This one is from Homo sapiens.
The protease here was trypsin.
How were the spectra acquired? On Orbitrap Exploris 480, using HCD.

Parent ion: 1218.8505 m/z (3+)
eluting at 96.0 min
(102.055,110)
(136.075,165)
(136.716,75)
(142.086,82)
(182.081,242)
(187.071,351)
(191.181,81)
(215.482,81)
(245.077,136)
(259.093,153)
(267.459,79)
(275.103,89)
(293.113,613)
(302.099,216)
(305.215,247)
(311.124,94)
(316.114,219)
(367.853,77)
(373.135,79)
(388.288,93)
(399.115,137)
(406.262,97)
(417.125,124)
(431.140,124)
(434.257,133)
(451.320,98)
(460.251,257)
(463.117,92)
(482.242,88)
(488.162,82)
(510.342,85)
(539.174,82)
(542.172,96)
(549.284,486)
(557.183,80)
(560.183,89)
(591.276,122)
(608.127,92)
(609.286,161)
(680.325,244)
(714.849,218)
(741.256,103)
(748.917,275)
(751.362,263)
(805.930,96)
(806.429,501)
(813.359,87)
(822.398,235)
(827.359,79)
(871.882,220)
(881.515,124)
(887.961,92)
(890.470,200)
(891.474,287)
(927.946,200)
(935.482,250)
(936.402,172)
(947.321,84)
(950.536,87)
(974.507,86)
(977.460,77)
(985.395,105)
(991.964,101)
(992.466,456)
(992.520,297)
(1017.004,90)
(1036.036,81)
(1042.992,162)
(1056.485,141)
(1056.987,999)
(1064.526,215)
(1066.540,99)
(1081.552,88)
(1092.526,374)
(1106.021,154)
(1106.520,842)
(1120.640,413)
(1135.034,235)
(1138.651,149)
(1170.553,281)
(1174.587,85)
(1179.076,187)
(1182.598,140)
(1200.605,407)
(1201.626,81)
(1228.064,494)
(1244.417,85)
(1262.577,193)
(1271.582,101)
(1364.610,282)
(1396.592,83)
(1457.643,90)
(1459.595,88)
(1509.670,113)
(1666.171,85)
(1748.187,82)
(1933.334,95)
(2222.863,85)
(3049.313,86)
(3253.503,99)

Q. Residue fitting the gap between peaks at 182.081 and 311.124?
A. The gap comes to 129.043. The residue that fits is glutamate (E), residue mass 129.043.

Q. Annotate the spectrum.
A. 102.06 is imm E, 136.08 is imm Y, 182.08 is y1, 187.07 is internal AD, 245.08 is internal ED, 259.09 is internal EE, 293.11 is y2-H2O, 302.10 is internal DGE, 305.22 is tag ion, 311.12 is y2, 316.11 is internal EGE, 373.14 is internal ADGE, 406.26 is a1, 417.13 is internal DGED, 431.14 is internal GEDE, 434.26 is b1, 549.28 is b2, 680.33 is b3, 741.26 is y6, 748.92 is b8++, 751.36 is b4, 806.43 is b9++, 822.40 is b5, 927.95 is b10++, 935.48 is b6, 992.47 is b11++, 1056.99 is b12++, 1064.53 is b7, 1106.52 is b13++, 1135.03 is b14++, 1170.55 is b15++, 1228.06 is b16++, 1262.58 is b17-H2O++, 1271.58 is b17++, 1364.61 is b19++, 1457.64 is b21++

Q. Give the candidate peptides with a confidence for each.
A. [TMTpro]-EDMAALEK[TMTpro]DY[Phospho]EEVGADSADGEDEGEEY
Conf.: 0.99
Alternative assignments: none found

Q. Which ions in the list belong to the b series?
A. b1, b2, b3, b4, b5, b6, b7, b8, b9, b10, b11, b12, b13, b14, b15, b16, b17, b19 and b21.